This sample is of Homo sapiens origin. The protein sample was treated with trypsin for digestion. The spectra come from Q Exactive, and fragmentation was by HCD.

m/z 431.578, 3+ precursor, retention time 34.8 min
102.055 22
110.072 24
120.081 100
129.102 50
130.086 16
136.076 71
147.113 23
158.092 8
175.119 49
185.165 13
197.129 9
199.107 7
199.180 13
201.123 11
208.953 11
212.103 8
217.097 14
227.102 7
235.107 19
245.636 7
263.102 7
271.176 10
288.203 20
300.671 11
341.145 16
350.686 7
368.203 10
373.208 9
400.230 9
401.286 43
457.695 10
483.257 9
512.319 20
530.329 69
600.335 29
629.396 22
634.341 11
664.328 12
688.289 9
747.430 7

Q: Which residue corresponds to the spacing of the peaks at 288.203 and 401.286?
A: Observed difference: 113.083. Matching residue: leucine or isoleucine (L/I). Residue mass: 113.084.

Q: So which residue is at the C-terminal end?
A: R = arginine.

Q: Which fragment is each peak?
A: 175.12 -> y1 +R | 288.20 -> y2 +L | 401.29 -> y3 +L | 530.33 -> y4 +E | 629.40 -> y5 +V | 129.10 -> b2^2+ +KK | 664.33 -> b5 +DYE | 158.09 -> y1-17 | 271.18 -> y2-17 | 512.32 -> y4-18 | 102.06 -> immonium E | 136.08 -> immonium Y

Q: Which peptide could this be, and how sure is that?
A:
1) KKDYEVELLR, probability 99%

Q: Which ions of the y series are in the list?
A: y1, y2, y3, y4 and y5.

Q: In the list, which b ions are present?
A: b2 and b5.

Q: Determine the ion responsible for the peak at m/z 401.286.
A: For m/z 401.286, the assignment is y3: the last 3 residues (LLR), charge 1+.

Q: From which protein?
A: Nucleolar transcription factor 1 (UBTF, P17480), residues 351 to 360.